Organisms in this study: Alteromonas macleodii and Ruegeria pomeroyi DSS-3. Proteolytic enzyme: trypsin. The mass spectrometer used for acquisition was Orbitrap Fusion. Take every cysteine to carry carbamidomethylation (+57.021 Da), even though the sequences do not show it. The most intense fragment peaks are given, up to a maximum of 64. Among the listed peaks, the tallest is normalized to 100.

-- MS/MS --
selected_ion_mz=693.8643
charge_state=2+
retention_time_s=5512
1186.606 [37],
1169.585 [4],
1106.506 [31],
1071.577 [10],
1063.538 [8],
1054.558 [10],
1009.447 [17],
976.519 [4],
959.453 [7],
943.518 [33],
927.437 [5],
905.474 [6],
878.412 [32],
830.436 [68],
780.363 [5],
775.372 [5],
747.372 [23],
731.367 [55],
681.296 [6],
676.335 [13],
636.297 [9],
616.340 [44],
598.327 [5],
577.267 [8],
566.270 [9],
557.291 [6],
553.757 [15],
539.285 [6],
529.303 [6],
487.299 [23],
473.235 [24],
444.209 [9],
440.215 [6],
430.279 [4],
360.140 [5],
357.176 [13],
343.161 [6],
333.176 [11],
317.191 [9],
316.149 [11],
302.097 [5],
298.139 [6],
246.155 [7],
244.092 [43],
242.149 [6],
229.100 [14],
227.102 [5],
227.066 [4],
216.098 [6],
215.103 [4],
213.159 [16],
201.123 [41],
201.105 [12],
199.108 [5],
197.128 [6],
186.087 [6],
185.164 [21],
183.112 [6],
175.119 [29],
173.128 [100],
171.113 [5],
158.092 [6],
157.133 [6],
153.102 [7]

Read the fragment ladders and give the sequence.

Neutral precursor mass: 1385.714 Da, from m/z 693.8643 at charge 2+.

y series, C-terminal end first, starting from the mass of water plus a proton (19.018):
y1 175.119: +156.101 = R
y2 246.155: +71.036 = A
y3 317.191: +71.036 = A
y4 430.279: +113.088 = L/I
y5 487.299: +57.020 = G
y6 616.340: +129.041 = E
y7 731.367: +115.027 = D
y8 830.436: +99.069 = V
y9 943.518: +113.082 = L/I
y10 1071.577: +128.059 = Q
y11 1186.606: +115.029 = D
Remainder from the last y ion to MH+: 200.12 = a gap consistent with L/I + S, or T + V

The b series goes from the N-terminus, and its starting value is a proton (1.007):
b2 201.123: +200.116 = a gap consistent with L/I + S, or T + V
b3 316.149: +115.026 = D
b4 444.209: +128.060 = Q
b5 557.291: +113.082 = L/I

From these steps alone: (200.116 Da)DQLVDEGLAAR. Mass does not tell L from I, so L stands for either.

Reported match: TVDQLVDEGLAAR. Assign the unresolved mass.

TV accounts for the 200.116 gap (calc. 200.116).
The whole peptide comes to 1385.715 Da, against 1385.714 measured.

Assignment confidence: very high
Ion assignments: y1-NH3 = 158.092 | internal-GL = 171.113 | a2 = 173.128 | y1 = 175.119 | b2-H2O = 183.112 | internal-LV-CO = 185.164 | b2 = 201.123 | internal-LV = 213.159 | internal-VD = 215.103 | internal-DQ-CO = 216.098 | internal-QL = 242.149 | internal-DQ = 244.092 | y2 = 246.155 | b3-H2O = 298.139 | internal-DEG = 302.097 | b3 = 316.149 | y3 = 317.191 | internal-VDQ = 343.161 | internal-DQL = 357.176 | y4 = 430.279 | b4 = 444.209 | y5 = 487.299 | b5-H2O = 539.285 | b5 = 557.291 | y6-H2O = 598.327 | y6 = 616.340 | y7 = 731.367 | y8 = 830.436 | y9 = 943.518 | y10-NH3 = 1054.558 | y10 = 1071.577 | y11-NH3 = 1169.585 | y11 = 1186.606